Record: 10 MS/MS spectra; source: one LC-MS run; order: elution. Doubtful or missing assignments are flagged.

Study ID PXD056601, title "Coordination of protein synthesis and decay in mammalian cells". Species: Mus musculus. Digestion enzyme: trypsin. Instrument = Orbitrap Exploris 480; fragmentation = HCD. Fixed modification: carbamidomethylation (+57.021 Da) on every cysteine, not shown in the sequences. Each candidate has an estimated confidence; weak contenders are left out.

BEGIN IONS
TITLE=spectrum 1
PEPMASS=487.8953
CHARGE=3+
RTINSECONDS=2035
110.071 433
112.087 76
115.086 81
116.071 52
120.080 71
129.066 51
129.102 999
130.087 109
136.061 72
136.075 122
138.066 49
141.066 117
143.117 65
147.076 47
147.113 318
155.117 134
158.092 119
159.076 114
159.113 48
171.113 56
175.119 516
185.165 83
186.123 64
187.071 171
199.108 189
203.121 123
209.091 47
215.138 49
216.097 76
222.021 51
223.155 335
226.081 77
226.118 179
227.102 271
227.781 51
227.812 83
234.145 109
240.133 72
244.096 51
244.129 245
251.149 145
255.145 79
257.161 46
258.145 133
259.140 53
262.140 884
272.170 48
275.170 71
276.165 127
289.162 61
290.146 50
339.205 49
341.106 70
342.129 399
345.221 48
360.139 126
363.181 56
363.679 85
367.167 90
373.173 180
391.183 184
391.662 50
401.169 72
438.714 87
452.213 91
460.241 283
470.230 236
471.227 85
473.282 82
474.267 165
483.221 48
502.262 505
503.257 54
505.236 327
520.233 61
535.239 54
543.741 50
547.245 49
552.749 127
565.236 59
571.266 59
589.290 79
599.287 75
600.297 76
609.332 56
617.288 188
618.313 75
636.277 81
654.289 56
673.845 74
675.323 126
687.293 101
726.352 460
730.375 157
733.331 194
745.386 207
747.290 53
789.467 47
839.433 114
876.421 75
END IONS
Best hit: ADGKEEGVSQPESK via the M+1 peak (confidence 0.45) or ADGKEEGVSQ[+0.9840]PESK (confidence 0.40) or TIFMGYLNMEDK (confidence 0.10)
Explained peaks for the leading candidate: 129.102 y1-18, 130.087 y1-17, 147.113 y1, 159.076 a2, 187.071 b2, 216.097 a3, 226.081 b3-18, 234.145 y2, 244.096 b3, 363.181 y3, 460.241 y4, 483.221 b5-18, 571.266 y5-17, 600.297 y11-18^2, 675.323 y6, 687.293 b7

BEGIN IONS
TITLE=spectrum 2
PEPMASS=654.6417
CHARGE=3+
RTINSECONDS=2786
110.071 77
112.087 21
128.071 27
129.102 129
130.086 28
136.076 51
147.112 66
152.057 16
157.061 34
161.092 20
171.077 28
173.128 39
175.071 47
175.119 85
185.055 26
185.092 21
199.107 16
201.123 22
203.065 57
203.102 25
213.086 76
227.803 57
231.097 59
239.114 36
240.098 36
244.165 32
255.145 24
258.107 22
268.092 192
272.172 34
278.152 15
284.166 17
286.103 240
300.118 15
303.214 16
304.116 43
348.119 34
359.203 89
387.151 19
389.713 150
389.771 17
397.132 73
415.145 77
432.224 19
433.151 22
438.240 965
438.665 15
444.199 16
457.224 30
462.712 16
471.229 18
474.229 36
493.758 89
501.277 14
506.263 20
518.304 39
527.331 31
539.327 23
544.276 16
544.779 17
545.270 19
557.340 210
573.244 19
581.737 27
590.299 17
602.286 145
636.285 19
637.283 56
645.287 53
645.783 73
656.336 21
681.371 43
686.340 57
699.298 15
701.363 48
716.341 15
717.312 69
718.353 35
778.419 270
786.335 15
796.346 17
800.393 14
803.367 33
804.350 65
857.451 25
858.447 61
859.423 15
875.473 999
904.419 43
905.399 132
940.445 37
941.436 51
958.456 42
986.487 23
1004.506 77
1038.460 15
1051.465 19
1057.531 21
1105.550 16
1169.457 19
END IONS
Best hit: KGTENGVNGTVTSN[+0.9840]GADSPR (confidence 0.98)
Modified residues: deamidation on N14
Chemical formula: C77H128N26O34
Mass error: -2.7 ppm
Share of listed intensity explained: 15%
Explained peaks: 112.087 imm R-17, 175.119 y1, 255.145 y2-17, 272.172 y2, 359.203 y3, 444.199 y9-18^2, 471.229 b10-17^2, 474.229 y4, 545.270 y5, 602.286 y6, 686.340 b7, 699.298 y7-18, 717.312 y7, 786.335 y8-18, 800.393 b8, 804.350 y8, 905.399 y9, 940.445 b10-18, 941.436 b10-17, 958.456 b10, 1057.531 b11

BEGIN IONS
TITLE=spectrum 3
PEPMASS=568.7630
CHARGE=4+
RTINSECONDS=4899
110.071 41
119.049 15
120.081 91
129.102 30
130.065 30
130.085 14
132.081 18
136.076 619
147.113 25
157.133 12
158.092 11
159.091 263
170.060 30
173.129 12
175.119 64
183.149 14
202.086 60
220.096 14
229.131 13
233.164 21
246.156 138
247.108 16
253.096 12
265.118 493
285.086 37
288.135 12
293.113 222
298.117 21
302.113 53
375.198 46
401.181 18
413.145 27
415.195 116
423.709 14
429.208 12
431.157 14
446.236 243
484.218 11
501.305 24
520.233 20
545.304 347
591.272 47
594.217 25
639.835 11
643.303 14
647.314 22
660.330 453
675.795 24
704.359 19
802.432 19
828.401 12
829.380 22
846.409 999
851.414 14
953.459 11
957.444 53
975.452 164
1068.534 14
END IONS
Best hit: TSHGHCGLLSENGAFLAEESR (confidence 0.90)
Modified residues: only the fixed ones
Chemical formula: C94H146N30O34S
Mass error: -4.8 ppm
Share of listed intensity explained: 6%
Explained peaks: 110.071 imm H, 120.081 imm F, 158.092 y1-17, 175.119 y1, 520.233 b5, 591.272 y5, 675.795 b13^2, 704.359 y6, 851.414 y7

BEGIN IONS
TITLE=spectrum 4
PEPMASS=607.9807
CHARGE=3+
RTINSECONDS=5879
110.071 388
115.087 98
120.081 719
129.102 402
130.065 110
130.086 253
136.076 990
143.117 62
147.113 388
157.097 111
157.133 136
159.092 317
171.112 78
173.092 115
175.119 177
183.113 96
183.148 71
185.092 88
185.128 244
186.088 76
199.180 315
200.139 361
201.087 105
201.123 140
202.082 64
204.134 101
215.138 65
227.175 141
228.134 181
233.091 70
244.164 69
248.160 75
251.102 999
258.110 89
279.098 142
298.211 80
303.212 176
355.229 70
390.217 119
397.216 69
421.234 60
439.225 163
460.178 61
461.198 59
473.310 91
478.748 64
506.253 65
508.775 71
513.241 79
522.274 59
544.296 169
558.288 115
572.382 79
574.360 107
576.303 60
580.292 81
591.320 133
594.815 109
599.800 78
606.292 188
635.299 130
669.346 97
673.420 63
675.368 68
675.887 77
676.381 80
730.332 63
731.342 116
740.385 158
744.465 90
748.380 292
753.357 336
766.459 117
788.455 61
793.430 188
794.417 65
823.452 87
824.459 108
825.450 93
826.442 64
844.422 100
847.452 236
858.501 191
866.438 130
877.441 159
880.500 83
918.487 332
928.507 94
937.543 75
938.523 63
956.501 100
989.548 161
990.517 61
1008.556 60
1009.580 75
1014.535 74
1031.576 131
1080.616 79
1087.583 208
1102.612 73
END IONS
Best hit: SPLRPQNYLFGCELK (confidence 0.85)
Modified residues: only the fixed ones
Chemical formula: C82H128N22O23S
Mass error: -2.2 ppm
Share of listed intensity explained: 27%
Explained peaks: 120.081 imm F, 129.102 y1-18, 130.086 y1-17, 136.076 imm Y, 147.113 y1, 157.097 a2, 185.092 b2, 397.216 b7^2, 478.748 b8^2, 506.253 y8-18^2, 606.292 y5, 753.357 y6, 793.430 b7, 866.438 y7, 956.501 b8

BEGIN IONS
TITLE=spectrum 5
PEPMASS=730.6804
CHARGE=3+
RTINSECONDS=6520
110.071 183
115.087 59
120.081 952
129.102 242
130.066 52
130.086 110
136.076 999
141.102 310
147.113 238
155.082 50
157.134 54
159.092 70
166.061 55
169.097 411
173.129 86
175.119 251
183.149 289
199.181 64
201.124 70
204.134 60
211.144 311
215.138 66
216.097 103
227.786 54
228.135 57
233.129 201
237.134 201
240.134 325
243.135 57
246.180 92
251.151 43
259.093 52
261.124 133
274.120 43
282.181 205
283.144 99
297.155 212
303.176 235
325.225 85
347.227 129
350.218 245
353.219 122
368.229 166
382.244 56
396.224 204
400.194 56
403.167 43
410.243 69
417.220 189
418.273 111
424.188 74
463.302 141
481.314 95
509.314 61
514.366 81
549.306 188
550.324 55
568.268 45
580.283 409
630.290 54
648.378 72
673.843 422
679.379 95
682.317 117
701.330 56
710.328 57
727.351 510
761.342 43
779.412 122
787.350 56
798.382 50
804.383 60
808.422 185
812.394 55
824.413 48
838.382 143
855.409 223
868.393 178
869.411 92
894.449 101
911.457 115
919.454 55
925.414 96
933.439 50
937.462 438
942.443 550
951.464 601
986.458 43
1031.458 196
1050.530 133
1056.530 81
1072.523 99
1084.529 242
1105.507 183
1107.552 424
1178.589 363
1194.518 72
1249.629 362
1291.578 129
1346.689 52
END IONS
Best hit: VHLLSEEEFYSQFYNQR via the M+1 peak (confidence 0.99)
Modified residues: none
Chemical formula: C100H141N25O31
Share of listed intensity explained: 42%
Explained peaks: 110.071 imm H, 120.081 imm F, 136.076 imm Y, 173.129 internal-LS-28, 175.119 y1, 201.124 internal-LS, 216.097 internal-SQ, 237.134 b2, 251.151 internal-HL, 259.093 internal-EE, 303.176 y2, 350.218 b3, 400.194 y3-17, 417.220 y3, 463.302 b4, 580.283 y4, 679.379 b6, 710.328 y5-17, 727.351 y5, 808.422 b7, 838.382 y6-17, 855.409 y6, 919.454 b8-18, 925.414 y7-17, 937.462 b8, 942.443 y7, 1056.530 a9, 1084.529 b9, 1105.507 y8

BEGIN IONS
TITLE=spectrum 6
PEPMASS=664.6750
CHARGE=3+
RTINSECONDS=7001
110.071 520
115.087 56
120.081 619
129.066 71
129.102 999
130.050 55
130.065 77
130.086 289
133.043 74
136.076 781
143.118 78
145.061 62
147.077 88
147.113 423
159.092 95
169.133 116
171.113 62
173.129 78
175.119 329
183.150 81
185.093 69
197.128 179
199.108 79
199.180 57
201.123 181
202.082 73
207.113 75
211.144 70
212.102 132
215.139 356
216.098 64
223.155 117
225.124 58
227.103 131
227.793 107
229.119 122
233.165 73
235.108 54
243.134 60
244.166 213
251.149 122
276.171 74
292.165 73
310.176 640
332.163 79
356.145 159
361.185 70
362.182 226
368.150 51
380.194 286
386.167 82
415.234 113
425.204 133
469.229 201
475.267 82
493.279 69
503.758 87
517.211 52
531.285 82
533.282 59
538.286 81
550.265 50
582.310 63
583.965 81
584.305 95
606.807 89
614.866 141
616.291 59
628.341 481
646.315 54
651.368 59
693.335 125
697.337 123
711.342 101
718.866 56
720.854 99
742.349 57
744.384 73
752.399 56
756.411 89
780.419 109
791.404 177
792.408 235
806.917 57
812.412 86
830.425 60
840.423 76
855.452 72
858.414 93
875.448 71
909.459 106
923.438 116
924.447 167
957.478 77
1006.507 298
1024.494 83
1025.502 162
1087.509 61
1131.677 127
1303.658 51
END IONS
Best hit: EIHLW[+31.9898]FKPEELIDYK (confidence 0.90)
Modified residues: dioxidation on W5
Chemical formula: C95H138N20O27
Mass error: -0.4 ppm
Share of listed intensity explained: 62%
Explained peaks: 110.071 imm H, 120.081 imm F, 129.102 y1-18, 130.086 y1-17, 136.076 imm Y, 147.077 y2-17^2, 147.113 y1, 159.092 imm W, 199.108 internal-PE-28, 201.123 internal-ID-28, 215.139 a2, 223.155 internal-IH-28, 225.124 b2-18, 227.103 internal-PE, 229.119 internal-ID, 243.134 b2, 251.149 internal-IH, 276.171 internal-FK, 292.165 y2-18, 310.176 y2, 332.163 internal-LW[+31.9898], 356.145 internal-PEE, 362.182 b3-18, 380.194 b3, 425.204 y3, 469.229 internal-PEEL, 475.267 b4-18, 493.279 b4, 503.758 y8^2, 533.282 b8-18^2, 538.286 y4, 582.310 internal-PEELI, 583.965 y13^3, 606.807 b9^2, 616.291 internal-HLW[+31.9898]F, 651.368 y5, 693.335 b5-18, 697.337 internal-PEELID, 711.342 b5, 718.866 b11-18^2, 780.419 y6, 806.917 y12^2, 830.425 a6, 858.414 b6, 875.448 y13^2, 909.459 y7, 1006.507 y8

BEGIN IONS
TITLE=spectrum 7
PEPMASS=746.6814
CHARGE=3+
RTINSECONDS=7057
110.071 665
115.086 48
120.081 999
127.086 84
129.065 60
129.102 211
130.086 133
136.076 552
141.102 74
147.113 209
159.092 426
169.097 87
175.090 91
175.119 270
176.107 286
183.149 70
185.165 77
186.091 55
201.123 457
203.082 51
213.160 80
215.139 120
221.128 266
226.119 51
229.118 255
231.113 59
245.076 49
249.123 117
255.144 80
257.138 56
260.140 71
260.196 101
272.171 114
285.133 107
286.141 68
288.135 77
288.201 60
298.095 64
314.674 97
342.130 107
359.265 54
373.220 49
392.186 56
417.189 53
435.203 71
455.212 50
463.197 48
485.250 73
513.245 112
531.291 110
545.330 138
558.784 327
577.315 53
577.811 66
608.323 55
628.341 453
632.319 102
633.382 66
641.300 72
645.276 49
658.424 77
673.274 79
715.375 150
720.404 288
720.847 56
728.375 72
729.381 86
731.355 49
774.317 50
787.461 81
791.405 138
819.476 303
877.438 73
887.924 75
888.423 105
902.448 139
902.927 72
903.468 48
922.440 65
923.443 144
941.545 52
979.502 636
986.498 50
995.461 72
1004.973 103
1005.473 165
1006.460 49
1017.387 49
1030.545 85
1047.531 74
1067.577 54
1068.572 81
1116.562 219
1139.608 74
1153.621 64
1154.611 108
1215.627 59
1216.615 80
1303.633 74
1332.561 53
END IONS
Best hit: FTWFTDHSDAGADELGEVIK (confidence 0.99)
Modified residues: none
Chemical formula: C101H144N24O34
Mass error: -2.4 ppm
Share of listed intensity explained: 30%
Explained peaks: 110.071 imm H, 120.081 imm F, 129.102 y1-18, 130.086 y1-17, 147.113 y1, 159.092 imm W, 221.128 a2, 231.113 b2-18, 249.123 b2, 260.196 y2, 286.141 internal-GEV, 359.265 y3, 417.189 b3-18, 435.203 b3, 545.330 y5, 720.847 y14^2, 787.461 y7, 995.461 y18^2, 1030.545 y10, 1216.615 y12, 1303.633 y13

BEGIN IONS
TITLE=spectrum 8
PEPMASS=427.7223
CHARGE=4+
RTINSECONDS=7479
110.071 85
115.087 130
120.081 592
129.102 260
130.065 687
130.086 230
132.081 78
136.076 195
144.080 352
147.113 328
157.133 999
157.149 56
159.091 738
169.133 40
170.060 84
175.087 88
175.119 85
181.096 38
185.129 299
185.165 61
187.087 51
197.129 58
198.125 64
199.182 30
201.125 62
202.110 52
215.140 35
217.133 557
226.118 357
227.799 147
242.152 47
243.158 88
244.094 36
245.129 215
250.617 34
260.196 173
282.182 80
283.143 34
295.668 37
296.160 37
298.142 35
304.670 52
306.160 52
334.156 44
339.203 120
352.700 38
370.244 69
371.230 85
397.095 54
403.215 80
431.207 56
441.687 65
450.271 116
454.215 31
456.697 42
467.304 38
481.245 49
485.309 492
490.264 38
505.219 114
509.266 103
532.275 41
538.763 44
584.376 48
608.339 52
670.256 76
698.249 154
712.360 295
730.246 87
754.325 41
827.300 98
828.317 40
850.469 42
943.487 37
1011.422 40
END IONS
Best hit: ALPFWNEEIVPQIK and an aluminium ion in place of three protons (+23.958 Da), position not fixed by the fragments (confidence 0.90)
Explained peaks: 120.081 imm F, 129.102 y1-18, 130.086 y1-17, 147.113 y1, 157.133 a2, 159.091 imm W, 169.133 internal-VP-28, 185.129 b2, 197.129 internal-VP, 198.125 internal-PQ-28, 217.133 internal-PF-28, 226.118 internal-PQ, 242.152 internal-QI, 243.158 y4^2, 244.094 internal-NE, 245.129 internal-PF, 260.196 y2, 282.182 b3, 306.160 internal-FW-28, 334.156 internal-FW, 339.203 internal-PQI, 370.244 y3-18, 371.230 y3-17, 397.095 internal-NEE[+23.9581], 431.207 internal-PFW, 481.245 y8-18^2, 485.309 y4, 490.264 y8^2, 538.763 y9-17^2, 584.376 y5, 827.300 internal-PFWNEE[+23.9581], 850.469 y7, 1011.422 b8

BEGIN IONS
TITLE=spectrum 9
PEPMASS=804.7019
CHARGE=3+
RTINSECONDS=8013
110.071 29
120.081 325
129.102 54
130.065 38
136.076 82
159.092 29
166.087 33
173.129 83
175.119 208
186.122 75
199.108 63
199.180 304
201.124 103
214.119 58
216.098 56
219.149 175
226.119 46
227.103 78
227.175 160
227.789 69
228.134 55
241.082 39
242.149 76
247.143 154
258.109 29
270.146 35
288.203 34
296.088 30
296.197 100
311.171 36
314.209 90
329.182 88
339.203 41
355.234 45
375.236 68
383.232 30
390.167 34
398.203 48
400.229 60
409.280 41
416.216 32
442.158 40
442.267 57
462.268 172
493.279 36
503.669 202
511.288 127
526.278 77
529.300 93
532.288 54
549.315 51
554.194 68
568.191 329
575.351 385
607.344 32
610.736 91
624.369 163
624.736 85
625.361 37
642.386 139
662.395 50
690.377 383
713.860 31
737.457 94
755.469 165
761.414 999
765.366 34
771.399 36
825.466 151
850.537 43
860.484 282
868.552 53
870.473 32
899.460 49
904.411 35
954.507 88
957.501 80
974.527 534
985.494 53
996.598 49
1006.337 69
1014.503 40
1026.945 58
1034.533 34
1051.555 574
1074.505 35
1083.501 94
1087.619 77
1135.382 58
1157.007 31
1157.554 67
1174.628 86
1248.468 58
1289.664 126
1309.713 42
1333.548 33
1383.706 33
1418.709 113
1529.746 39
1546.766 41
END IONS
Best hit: VFIMDSCDELIPEYLNFIR + a calcium ion in place of two protons (+37.947 Da) (site open) (confidence 0.90)
Explained peaks: 120.081 imm F, 136.076 imm Y, 175.119 y1, 219.149 a2, 247.143 b2, 288.203 y2, 390.167 internal-PEY, 526.278 y8^2, 532.288 y4-17, 549.315 y4, 662.395 y5, 761.414 y12^2, 825.466 y6, 954.507 y7, 1006.337 b8, 1026.945 y16^2, 1034.533 y8-17, 1051.555 y8, 1083.501 y17^2, 1135.382 b9, 1157.007 y18^2, 1248.468 b10

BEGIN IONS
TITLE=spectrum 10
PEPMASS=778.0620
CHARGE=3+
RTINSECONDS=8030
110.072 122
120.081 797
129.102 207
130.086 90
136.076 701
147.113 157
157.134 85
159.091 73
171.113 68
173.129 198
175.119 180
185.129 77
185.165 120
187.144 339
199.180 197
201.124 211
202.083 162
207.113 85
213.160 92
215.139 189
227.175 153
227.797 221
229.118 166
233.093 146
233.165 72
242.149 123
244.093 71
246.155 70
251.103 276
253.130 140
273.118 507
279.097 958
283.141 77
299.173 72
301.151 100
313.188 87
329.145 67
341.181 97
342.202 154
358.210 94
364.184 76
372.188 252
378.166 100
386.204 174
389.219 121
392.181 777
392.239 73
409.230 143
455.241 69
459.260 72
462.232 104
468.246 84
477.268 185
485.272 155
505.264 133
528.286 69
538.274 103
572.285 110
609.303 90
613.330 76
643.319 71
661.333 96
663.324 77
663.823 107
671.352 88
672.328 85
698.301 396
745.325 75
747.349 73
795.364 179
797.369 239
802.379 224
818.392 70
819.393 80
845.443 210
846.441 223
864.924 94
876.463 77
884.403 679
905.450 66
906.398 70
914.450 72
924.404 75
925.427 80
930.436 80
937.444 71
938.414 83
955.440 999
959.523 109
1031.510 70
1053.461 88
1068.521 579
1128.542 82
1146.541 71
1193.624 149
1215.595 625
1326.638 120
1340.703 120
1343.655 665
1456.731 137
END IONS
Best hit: YDLLVSNAIQFLASVCERPH (confidence 0.99)
Modified residues: only the fixed ones
Chemical formula: C104H162N28O31S
Mass error: -1.7 ppm
Share of listed intensity explained: 68%
Explained peaks: 110.072 imm H, 120.081 imm F, 136.076 imm Y, 157.134 internal-AI-28, 185.129 internal-AI, 185.165 internal-LV-28, 199.180 internal-LL-28, 201.124 internal-DL-28, 202.083 internal-SN, 213.160 internal-LV, 227.175 internal-LL, 229.118 internal-DL, 242.149 internal-IQ, 251.103 a2, 253.130 y2, 273.118 internal-SNA, 279.097 b2, 283.141 internal-VSN-18, 299.173 internal-NAI, 301.151 internal-VSN, 313.188 internal-AIQ, 342.202 internal-DLL, 364.184 a3, 372.188 internal-VSNA, 386.204 internal-SNAI, 389.219 internal-IQF, 392.181 b3, 409.230 y3, 477.268 a4, 505.264 b4, 538.274 y4, 663.324 y11-18^2, 663.823 y11-17^2, 672.328 y11^2, 698.301 y5, 797.369 y6, 864.924 y15^2, 884.403 y7, 905.450 y16-18^2, 914.450 y16^2, 938.414 y8-17, 955.440 y8, 1031.510 b18-18^2, 1068.521 y9, 1215.595 y10, 1326.638 y11-17, 1343.655 y11, 1456.731 y12